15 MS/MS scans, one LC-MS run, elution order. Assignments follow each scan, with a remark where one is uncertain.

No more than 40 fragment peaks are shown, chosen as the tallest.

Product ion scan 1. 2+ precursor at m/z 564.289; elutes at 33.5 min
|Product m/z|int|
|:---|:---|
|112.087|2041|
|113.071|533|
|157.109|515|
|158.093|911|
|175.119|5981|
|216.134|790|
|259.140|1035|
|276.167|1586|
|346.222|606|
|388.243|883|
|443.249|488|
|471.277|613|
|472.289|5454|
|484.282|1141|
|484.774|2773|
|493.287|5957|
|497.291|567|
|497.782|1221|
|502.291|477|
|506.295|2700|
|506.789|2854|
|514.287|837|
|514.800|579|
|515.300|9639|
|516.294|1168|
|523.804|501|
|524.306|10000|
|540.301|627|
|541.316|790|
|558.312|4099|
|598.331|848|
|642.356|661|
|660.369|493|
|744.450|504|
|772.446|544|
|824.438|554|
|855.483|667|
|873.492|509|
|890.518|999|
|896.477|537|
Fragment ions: 515.300 [p-98^2+], 175.119 [y(1)], 472.289 [y(4)], 558.312 [b(4)-98], 112.087 [Imm-R-17], 276.167 [y(2)], 259.140 [y(2)-17], 158.093 [y(1)-17], 388.243 [b(2)], 541.316 [y(5)-98], 855.483 [b(7)-98], 642.356 [y(6)-98], 471.277 [b(3)-18], 157.109 [y(1)-18]
Interpretation: (+144.10)-SRTS(+79.97)PVTR - 95%
Bonds covered: 4 of 7; Source protein: Serine/arginine repetitive matrix protein 2 (Srrm2, Q8BTI8)

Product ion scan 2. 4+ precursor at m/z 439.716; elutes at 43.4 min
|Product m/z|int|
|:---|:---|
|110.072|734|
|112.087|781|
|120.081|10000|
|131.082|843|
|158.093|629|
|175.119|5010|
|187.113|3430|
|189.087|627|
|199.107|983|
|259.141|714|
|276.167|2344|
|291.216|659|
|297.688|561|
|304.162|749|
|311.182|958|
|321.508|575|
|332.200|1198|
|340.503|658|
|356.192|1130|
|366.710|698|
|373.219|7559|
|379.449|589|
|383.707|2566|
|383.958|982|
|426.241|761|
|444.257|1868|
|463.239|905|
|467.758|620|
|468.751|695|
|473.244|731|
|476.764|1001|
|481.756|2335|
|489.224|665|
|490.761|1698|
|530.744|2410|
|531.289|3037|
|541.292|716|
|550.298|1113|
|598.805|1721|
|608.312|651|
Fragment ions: 120.081 [Imm-F], 373.219 [y(3)], 175.119 [y(1)], 187.113 [y(3)^2+], 531.289 [y(5)], 530.744 [b(7)-18^2+], 276.167 [y(2)], 444.257 [y(4)], 490.761 [b(7)-98^2+], 332.200 [b(4)-98^2+], 356.192 [y(3)-17], 199.107 [PT internal], 112.087 [Imm-R-17], 426.241 [y(4)-18], 110.072 [Imm-H], 259.141 [y(2)-17], 489.224 [b(6)^2+], 158.093 [y(1)-17], 297.688 [b(3)^2+]
Interpretation: (+144.10)-RRHS(+79.97)SETFSAPTR - 85% / (+144.10)-RRHSS(+79.97)ETFSAPTR - 10%
The doubt is over which residue is modified.
Bonds covered: 7 of 12; Source protein: Insulin receptor substrate 1 (Irs1, P35569)

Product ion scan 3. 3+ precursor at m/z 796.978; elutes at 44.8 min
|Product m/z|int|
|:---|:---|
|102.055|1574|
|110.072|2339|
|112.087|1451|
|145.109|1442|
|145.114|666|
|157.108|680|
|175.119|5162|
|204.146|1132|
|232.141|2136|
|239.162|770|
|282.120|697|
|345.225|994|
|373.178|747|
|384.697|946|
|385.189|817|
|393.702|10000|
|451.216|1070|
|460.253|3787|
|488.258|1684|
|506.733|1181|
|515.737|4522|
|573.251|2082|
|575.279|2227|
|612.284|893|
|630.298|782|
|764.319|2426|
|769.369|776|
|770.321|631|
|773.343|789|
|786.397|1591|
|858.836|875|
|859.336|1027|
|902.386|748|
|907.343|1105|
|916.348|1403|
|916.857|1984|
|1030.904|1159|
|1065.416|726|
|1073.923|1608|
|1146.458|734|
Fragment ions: 393.702 [y(7)^2+], 175.119 [y(1)], 515.737 [y(9)^2+], 460.253 [b(3)], 764.319 [p-98^3+], 110.072 [Imm-H], 575.279 [b(4)], 232.141 [b(1)], 573.251 [y(10)^2+], 916.857 [y(16)-98^2+ isotope], 488.258 [y(4)-17], 786.397 [y(7)], 102.055 [Imm-E], 112.087 [Imm-R-17], 145.109 [whole tag], 916.348 [y(16)-98^2+], 506.733 [y(9)-18^2+], 204.146 [a(1)], 451.216 [y(8)^2+], 859.336 [y(15)-98^2+ isotope], 345.225 [b(2)], 384.697 [y(7)-18^2+], 858.836 [y(15)-98^2+], 385.189 [y(7)-17^2+], 773.343 [b(6)-98], 769.369 [y(7)-17], 902.386 [b(7)-98], 1146.458 [b(9)-98], 282.120 [SGH internal], 157.108 [y(1)-18]
Interpretation: (+144.10)-SLDDS(+79.97)EEEDDEDSGHSSRR - 99%
Bonds covered: 9 of 18; Source protein: Polycystin-2 (Pkd2, O35245)

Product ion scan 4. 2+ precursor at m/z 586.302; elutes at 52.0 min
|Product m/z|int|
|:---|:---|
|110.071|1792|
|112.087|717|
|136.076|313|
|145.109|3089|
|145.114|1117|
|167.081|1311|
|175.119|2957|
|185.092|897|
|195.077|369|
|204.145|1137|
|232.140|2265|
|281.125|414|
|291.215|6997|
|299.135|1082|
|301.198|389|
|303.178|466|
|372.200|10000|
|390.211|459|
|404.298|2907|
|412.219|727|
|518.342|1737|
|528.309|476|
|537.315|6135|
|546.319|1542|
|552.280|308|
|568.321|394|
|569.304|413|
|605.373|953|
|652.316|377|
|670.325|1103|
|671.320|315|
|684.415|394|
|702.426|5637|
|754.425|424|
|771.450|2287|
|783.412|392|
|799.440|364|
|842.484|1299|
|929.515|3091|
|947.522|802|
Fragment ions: 372.200 [b(3)-98], 291.215 [y(1)], 537.315 [p-98^2+], 702.426 [y(5)], 145.109 [whole tag], 404.298 [y(2)], 771.450 [y(6)-98], 232.140 [b(1)], 518.342 [y(3)], 167.081 [PS-18 internal], 842.484 [y(7)-98], 204.145 [a(1)], 670.325 [b(6)-98], 299.135 [PSN internal], 605.373 [y(4)], 185.092 [PS internal], 412.219 [PSNI internal], 303.178 [b(2)], 281.125 [PSN-18 internal], 684.415 [y(5)-18], 783.412 [b(7)-98]
Interpretation: (+144.10)-SAS(+79.97)PSNIK(+144.10) - 99%
Bonds covered: 7 of 7; Source protein: SNF-related serine/threonine-protein kinase (Snrk, Q8VDU5)

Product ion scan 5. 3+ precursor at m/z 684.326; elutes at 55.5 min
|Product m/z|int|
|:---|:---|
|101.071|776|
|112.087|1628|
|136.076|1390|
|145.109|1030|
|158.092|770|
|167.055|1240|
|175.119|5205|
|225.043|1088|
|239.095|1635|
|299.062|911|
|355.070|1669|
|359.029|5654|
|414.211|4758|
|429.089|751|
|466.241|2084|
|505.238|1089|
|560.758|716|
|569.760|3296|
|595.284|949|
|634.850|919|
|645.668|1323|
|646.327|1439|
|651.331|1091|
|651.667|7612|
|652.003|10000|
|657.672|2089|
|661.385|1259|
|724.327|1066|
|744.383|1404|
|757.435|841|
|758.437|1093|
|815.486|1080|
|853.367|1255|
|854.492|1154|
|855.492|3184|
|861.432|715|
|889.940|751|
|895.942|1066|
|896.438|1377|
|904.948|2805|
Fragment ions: 652.003 [p-98^3+ isotope], 651.667 [p-98^3+], 175.119 [y(1)], 569.760 [y(8)^2+], 466.241 [y(3)], 112.087 [Imm-R-17], 744.383 [b(10)-98^2+], 136.076 [Imm-Y], 896.438 [b(5)-17], 853.367 [y(6)], 505.238 [y(7)^2+], 815.486 [b(5)-98], 724.327 [y(5)], 145.109 [whole tag], 595.284 [y(4)], 101.071 [Imm-Q], 158.092 [y(1)-17], 889.940 [b(12)-98^2+], 560.758 [y(8)-18^2+], 861.432 [y(12)-98^2+]
Interpretation: (+144.10)-SK(+144.10)S(+79.97)IEEREEEYQR - 65% / (+144.10)-S(+79.97)K(+144.10)SIEEREEEYQR - 30%
The doubt is over which residue is modified.

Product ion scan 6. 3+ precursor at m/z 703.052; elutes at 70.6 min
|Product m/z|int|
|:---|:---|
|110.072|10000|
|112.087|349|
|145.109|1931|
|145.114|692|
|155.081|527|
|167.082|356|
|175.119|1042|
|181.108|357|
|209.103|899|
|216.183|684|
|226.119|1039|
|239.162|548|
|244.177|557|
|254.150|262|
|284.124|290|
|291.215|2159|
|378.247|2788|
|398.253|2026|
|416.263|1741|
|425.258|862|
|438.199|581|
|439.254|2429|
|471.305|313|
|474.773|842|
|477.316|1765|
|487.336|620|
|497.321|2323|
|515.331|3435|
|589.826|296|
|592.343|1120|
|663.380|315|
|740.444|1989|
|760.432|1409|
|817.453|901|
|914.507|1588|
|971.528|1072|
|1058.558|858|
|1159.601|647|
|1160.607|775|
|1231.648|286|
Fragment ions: 110.072 [Imm-H], 515.331 [b(4)], 378.247 [y(2)], 439.254 [b(7)^2+], 497.321 [b(4)-18], 291.215 [y(1)], 398.253 [b(3)-18], 740.444 [b(6)], 145.109 [whole tag], 477.316 [y(3)], 416.263 [b(3)], 914.507 [y(8)], 760.432 [y(6)], 592.343 [y(4)], 971.528 [y(9)], 226.119 [PQ internal], 817.453 [y(7)], 209.103 [HA internal], 1058.558 [y(10)], 474.773 [b(8)^2+], 1160.607 [y(11) isotope], 216.183 [a(1)], 1159.601 [y(11)], 487.336 [a(4)], 438.199 [PGPAD internal], 244.177 [b(1)], 239.162 [y(3)^2+], 155.081 [GP internal], 181.108 [HA-28 internal], 663.380 [y(5)], 284.124 [PAD internal]
Interpretation: (+144.10)-VATVPQHATSGPGPADVSK(+144.10) - 99%
Bonds covered: 16 of 18; Source protein: Filamin-A (Flna, Q8BTM8)

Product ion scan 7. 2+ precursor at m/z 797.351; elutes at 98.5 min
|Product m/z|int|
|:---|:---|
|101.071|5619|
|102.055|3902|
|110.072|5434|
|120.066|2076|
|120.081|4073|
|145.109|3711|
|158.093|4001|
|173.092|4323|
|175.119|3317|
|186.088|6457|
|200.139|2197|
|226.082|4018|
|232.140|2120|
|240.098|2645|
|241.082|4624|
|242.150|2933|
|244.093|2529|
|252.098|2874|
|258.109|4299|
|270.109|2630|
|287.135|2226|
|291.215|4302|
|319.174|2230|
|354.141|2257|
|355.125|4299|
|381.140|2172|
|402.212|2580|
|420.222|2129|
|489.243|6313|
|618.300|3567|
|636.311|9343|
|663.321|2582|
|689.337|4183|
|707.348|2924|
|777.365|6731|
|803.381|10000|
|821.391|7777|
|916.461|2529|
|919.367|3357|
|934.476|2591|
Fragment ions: 636.311 [b(5)-98], 821.391 [b(7)-98], 489.243 [b(4)-98], 101.071 [Imm-Q], 173.092 [y(2)-18], 120.081 [Imm-F], 102.055 [y(1)-18], 145.109 [whole tag], 919.367 [b(7)], 707.348 [b(6)-98], 934.476 [b(8)-98], 402.212 [b(3)-18], 319.174 [b(2)], 287.135 [y(3)-18], 420.222 [b(3)], 232.140 [b(1)], 120.066 [y(1)]
Interpretation: (+144.10)-SSTS(+79.97)FANIQENAT - 95%
Bonds covered: 5 of 12; Source protein: Osteopetrosis-associated transmembrane protein 1 (Ostm1, Q8BGT0)

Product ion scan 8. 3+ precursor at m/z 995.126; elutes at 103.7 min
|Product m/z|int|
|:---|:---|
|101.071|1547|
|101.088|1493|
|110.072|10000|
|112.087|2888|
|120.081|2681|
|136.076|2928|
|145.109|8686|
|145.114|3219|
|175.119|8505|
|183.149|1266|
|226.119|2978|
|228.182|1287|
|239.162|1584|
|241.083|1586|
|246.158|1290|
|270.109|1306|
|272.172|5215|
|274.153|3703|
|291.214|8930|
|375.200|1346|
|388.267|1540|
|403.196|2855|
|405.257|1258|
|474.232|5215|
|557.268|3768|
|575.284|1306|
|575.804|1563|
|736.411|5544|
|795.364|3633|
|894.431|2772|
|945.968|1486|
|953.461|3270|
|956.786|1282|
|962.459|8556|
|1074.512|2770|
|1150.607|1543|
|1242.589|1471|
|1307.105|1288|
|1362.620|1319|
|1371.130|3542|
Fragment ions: 291.214 [y(1)], 145.109 [whole tag], 962.459 [p-98^3+], 736.411 [y(6)], 474.232 [b(3)], 557.268 [b(4)-18], 274.153 [b(1)], 795.364 [b(6)], 136.076 [Imm-Y], 112.087 [Imm-R-17], 403.196 [b(2)], 894.431 [b(7)], 1074.512 [y(18)-98^2+], 120.081 [Imm-F], 575.804 [y(9)^2+], 1150.607 [y(9)], 375.200 [a(2)], 575.284 [b(4)], 246.158 [a(1)], 405.257 [y(3)]
Interpretation: (+144.10)-EEATYGVWAERDS(+79.97)DEERPSFGGK(+144.10) - 90%
Bonds covered: 10 of 22; Source protein: Tuftelin-interacting protein 11 (Tfip11, Q9ERA6)

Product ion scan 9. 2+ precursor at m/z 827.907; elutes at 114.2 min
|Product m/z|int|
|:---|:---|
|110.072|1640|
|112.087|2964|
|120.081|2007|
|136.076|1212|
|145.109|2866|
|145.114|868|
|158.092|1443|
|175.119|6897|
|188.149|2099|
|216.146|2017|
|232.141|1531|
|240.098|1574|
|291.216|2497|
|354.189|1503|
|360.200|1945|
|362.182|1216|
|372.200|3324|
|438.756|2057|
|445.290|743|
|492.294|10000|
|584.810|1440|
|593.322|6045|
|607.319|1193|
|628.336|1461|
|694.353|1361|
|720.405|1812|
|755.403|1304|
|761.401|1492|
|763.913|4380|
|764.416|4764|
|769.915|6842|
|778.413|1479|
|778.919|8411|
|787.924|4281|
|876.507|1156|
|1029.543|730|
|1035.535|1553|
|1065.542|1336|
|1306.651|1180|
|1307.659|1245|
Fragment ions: 492.294 [y(4)], 778.919 [p-98^2+], 175.119 [y(1)], 593.322 [y(10)^2+], 372.200 [b(3)-98], 112.087 [Imm-R-17], 145.109 [whole tag], 188.149 [a(1)], 438.756 [y(7)^2+], 216.146 [b(1)], 120.081 [Imm-F], 720.405 [y(6)], 232.141 [y(2)], 158.092 [y(1)-17], 584.810 [y(10)-17^2+], 694.353 [PPDRID internal], 1065.542 [b(9)-98], 362.182 [y(3)-17], 607.319 [y(5)], 876.507 [y(7)]
Interpretation: (+144.10)-ASS(+79.97)PPDRIDIFGR - 95%
Bonds covered: 8 of 12; Source protein: Arginine and glutamate-rich protein 1 (Arglu1, Q3UL36)

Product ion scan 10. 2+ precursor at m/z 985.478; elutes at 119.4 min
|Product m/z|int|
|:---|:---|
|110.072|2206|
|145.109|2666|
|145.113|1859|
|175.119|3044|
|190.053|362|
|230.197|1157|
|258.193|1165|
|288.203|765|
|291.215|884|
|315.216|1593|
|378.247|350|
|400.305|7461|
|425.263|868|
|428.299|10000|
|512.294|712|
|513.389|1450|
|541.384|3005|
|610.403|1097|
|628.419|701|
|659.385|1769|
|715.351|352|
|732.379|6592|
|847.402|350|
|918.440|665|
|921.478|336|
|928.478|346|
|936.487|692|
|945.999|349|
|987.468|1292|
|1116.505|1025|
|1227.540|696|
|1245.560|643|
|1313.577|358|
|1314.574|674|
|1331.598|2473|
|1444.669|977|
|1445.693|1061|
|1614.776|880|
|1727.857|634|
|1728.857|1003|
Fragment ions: 428.299 [b(3)], 400.305 [a(3)], 732.379 [y(6)], 175.119 [y(1)], 541.384 [b(4)], 145.109 [whole tag], 1331.598 [y(12)-98], 110.072 [Imm-H], 315.216 [b(2)], 513.389 [a(4)], 987.468 [y(9)-98], 258.193 [b(1)], 230.197 [a(1)], 610.403 [b(5)-18], 1116.505 [y(10)-98], 1614.776 [y(15)-98], 425.263 [y(3)], 288.203 [y(2)], 512.294 [y(4)], 628.419 [b(5)], 936.487 [p-98^2+], 918.440 [y(8)], 715.351 [y(6)-17], 847.402 [y(7)]
Interpretation: (+144.10)-LGLLSQES(+79.97)ADGYSHLR - 98%
Bonds covered: 12 of 15; Source protein: Ankycorbin (Rai14, Q9EP71)

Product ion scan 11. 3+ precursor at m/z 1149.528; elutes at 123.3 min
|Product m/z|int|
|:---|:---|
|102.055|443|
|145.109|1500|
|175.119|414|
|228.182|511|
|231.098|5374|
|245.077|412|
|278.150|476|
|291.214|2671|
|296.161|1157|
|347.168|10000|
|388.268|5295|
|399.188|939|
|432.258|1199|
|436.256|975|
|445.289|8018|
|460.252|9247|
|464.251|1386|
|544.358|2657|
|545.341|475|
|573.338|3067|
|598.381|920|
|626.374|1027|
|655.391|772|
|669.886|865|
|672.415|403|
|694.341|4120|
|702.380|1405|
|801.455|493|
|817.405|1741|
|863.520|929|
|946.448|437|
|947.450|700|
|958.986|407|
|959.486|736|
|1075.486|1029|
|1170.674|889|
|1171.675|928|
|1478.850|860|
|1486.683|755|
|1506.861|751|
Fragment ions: 347.168 [b(2)], 460.252 [b(3)], 445.289 [y(3)], 388.268 [y(2)], 573.338 [b(4)], 291.214 [y(1)], 544.358 [y(4)], 817.405 [b(6)], 145.109 [whole tag], 702.380 [b(5)], 432.258 [a(3)], 1075.486 [b(8)], 655.391 [y(5)-17], 1486.683 [y(12)-98], 959.486 [y(15)-98^2+ isotope], 801.455 [y(6)], 545.341 [a(4)], 102.055 [Imm-E], 946.448 [b(7)], 245.077 [ED internal], 958.986 [y(15)-98^2+], 672.415 [y(5)]
Interpretation: (+144.10)-SDLIEDEELEDTGK(+144.10)GS(+79.97)EDEWEQVGPK(+144.10) - 80% / (+144.10)-SDLIEDEELEDT(+79.97)GK(+144.10)GSEDEWEQVGPK(+144.10) - 15%
The doubt is over which residue is modified.
Source protein: Ubiquitin carboxyl-terminal hydrolase 10 (Usp10, P52479)

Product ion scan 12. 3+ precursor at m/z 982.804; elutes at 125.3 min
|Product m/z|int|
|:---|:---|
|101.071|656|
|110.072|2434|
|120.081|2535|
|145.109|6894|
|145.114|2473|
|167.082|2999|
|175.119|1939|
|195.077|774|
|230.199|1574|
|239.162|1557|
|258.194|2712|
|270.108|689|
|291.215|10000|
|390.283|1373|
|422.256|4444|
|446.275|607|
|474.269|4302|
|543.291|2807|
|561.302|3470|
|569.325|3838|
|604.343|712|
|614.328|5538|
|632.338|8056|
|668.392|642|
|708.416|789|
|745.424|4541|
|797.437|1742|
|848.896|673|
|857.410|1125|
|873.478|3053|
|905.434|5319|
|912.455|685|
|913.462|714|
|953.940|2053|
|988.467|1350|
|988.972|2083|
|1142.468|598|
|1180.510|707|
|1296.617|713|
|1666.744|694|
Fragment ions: 291.215 [y(1)], 632.338 [b(5)], 145.109 [whole tag], 614.328 [b(5)-18], 905.434 [y(14)^2+], 745.424 [b(6)], 422.256 [y(2)], 474.269 [b(3)], 569.325 [y(3)], 561.302 [b(4)], 873.478 [b(7)], 543.291 [b(4)-18], 258.194 [b(1)], 120.081 [Imm-F], 988.972 [y(16)-98^2+ isotope], 797.437 [y(5)], 230.199 [a(1)], 988.467 [y(16)-98^2+], 913.462 [y(6) isotope], 604.343 [a(5)], 912.455 [y(6)], 101.071 [Imm-Q], 668.392 [y(4)], 446.275 [a(3)]
Interpretation: (+144.10)-ISESALQPS(+79.97)PPPRGDYDDEVFMK(+144.10) - 99%
Bonds covered: 13 of 22; Source protein: Protein Shroom3 (Shroom3, Q9QXN0)

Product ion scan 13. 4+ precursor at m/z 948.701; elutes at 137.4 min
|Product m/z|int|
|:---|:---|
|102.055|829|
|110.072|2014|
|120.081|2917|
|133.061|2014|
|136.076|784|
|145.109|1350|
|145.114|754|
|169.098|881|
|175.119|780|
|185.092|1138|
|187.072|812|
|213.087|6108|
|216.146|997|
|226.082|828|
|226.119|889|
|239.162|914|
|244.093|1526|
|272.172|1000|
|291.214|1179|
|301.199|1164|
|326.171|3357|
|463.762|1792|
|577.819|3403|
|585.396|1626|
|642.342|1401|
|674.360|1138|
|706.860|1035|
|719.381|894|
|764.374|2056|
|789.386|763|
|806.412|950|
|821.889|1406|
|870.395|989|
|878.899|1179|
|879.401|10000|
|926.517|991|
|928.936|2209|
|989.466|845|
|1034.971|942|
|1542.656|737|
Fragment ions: 879.401 [b(13)^2+], 213.087 [PD internal], 577.819 [b(8)^2+], 326.171 [PDL internal], 120.081 [Imm-F], 928.936 [b(14)^2+], 764.374 [b(11)^2+], 133.061 [y(1)], 463.762 [b(6)^2+], 585.396 [b(3)], 244.093 [EN internal], 821.889 [b(12)^2+], 642.342 [b(9)^2+], 145.109 [whole tag], 185.092 [PD-28 internal], 706.860 [b(10)^2+], 216.146 [b(1)], 926.517 [b(6)], 870.395 [b(13)-18^2+], 806.412 [y(6)], 1034.971 [b(16)^2+], 719.381 [y(5)], 989.466 [y(8)-17], 102.055 [Imm-E], 226.082 [EN-18 internal], 187.072 [y(2)-17], 789.386 [y(6)-17]
Interpretation: (+144.10)-APK(+144.10)PEDIDEEDDDVPDLVENFDEASK(+144.10)NEAN - 90%
Bonds covered: 14 of 29; Source protein: Transcription factor BTF3 homolog 4 (Btf3l4, Q9CQH7)

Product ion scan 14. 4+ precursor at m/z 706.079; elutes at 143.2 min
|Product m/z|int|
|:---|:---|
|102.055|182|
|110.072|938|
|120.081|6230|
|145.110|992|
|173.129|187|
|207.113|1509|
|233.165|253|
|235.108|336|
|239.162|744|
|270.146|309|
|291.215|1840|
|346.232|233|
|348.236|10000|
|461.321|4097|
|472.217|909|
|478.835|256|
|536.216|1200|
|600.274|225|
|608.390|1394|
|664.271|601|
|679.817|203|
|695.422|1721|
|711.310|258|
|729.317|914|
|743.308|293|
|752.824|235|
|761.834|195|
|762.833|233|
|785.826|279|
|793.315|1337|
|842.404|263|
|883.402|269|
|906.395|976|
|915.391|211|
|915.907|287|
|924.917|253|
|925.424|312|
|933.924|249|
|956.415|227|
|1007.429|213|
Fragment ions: 348.236 [y(2)], 120.081 [Imm-F], 461.321 [y(3)], 291.215 [y(1)], 695.422 [y(5)], 207.113 [SF-28 internal], 608.390 [y(4)], 793.315 [b(5)], 536.216 [b(3)], 145.110 [whole tag], 906.395 [b(6)], 110.072 [Imm-H], 729.317 [b(5)-64], 472.217 [b(3)-64], 664.271 [b(4)], 235.108 [SF internal], 743.308 [b(11)-98^2+], 842.404 [b(6)-64], 600.274 [b(4)-64], 102.055 [Imm-E]
Interpretation: (+144.10)-M(+15.99)EDQELM(+15.99)S(+79.97)PEHTLETVSFLGK(+144.10) - 90%
Bonds covered: 9 of 20; Source protein: Nestin (Nes, Q6P5H2)

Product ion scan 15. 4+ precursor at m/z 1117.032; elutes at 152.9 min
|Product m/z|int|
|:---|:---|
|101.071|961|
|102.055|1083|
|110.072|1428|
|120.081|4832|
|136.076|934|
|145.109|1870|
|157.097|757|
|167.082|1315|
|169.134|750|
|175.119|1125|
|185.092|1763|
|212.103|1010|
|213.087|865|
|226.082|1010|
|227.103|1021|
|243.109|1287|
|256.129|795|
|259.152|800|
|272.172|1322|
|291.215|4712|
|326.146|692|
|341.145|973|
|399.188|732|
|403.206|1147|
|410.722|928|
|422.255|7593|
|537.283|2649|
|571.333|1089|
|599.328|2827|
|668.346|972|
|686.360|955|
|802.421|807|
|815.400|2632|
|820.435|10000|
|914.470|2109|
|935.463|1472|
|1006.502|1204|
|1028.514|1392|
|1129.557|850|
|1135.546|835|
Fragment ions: 820.435 [y(6)], 422.255 [y(2)], 120.081 [Imm-F], 291.215 [y(1)], 599.328 [b(5)], 537.283 [y(3)], 815.400 [b(7)], 914.470 [b(8)], 145.109 [whole tag], 185.092 [PS internal], 935.463 [y(7)], 1028.514 [b(9)], 167.082 [PS-18 internal], 243.109 [NQ internal], 1006.502 [y(8)], 403.206 [b(3)], 571.333 [a(5)], 102.055 [Imm-E], 227.103 [PE internal], 668.346 [b(6)-18], 101.071 [Imm-Q], 686.360 [b(6)], 410.722 [y(6)^2+], 213.087 [DP internal], 1129.557 [b(10)], 1135.546 [y(9)], 802.421 [y(6)-18], 259.152 [b(1)], 157.097 [PS-28 internal], 399.188 [DPSV internal]
Interpretation: (+144.10)-NSGPVSEVNTGFS(+79.97)PEVK(+144.10)EELNGSFLNQTEADPSVDMK(+144.10) - 65% / (+144.10)-NSGPVSEVNTGFSPEVK(+144.10)EELNGS(+79.97)FLNQTEADPSVDMK(+144.10) - 15% / (+144.10)-NSGPVSEVNTGFSPEVK(+144.10)EELNGSFLNQT(+79.97)EADPSVDMK(+144.10) - 5%
The doubt is over which residue is modified.
Source protein: Serine/arginine repetitive matrix protein 2 (Srrm2, Q8BTI8)

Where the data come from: The sample originates from Mus musculus. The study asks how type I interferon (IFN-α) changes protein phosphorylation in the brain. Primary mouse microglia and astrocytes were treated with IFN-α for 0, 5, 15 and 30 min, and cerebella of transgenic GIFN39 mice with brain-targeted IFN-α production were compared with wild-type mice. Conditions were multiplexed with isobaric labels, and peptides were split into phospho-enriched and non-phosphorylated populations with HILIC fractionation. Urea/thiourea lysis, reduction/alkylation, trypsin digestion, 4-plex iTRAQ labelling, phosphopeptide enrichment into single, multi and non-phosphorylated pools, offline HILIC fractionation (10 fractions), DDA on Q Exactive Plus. Sample details: material: primary astrocytes; extract: singly phosphorylated peptides; fraction: 2. The enzyme used for digestion was trypsin.